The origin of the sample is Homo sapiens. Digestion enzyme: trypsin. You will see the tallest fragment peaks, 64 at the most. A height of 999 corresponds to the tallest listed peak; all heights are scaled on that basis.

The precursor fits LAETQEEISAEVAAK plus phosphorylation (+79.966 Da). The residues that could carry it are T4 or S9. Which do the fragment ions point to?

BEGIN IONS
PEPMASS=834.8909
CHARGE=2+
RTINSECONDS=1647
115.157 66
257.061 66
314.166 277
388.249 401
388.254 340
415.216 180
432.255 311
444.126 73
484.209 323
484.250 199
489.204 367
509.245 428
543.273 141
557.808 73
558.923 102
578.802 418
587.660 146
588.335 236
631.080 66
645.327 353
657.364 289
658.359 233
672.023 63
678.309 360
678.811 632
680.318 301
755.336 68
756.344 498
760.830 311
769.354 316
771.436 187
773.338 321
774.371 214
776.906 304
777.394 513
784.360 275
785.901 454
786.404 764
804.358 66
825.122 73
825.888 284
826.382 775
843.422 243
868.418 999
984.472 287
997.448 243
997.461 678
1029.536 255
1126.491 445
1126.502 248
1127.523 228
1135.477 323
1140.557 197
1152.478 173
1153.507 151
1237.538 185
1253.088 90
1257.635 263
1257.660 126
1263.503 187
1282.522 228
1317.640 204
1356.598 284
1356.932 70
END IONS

The modified site is S9, giving LAETQEEIS[+79.9663]AEVAAK. Looking at y8 at 868.418, y9 at 997.461 and y10 at 1126.502, the match is with S9, not with T4.

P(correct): 0.99
Peak labels: [(314.166, "b3"), (388.254, "y4"), (415.216, "b4"), (543.273, "b5"), (578.802, "y11-98^2"), (588.335, "y6"), (657.364, "y7-98"), (678.309, "y12^2"), (755.336, "y7"), (769.354, "y14-18^2"), (785.901, "precursor-98^2"), (786.404, "precursor-98^2 13C"), (825.888, "precursor-18^2"), (826.382, "precursor-17^2"), (868.418, "y8"), (997.461, "y9"), (1126.502, "y10"), (1152.478, "b10"), (1237.538, "y11-17"), (1257.635, "y12-98"), (1263.503, "b11-18")]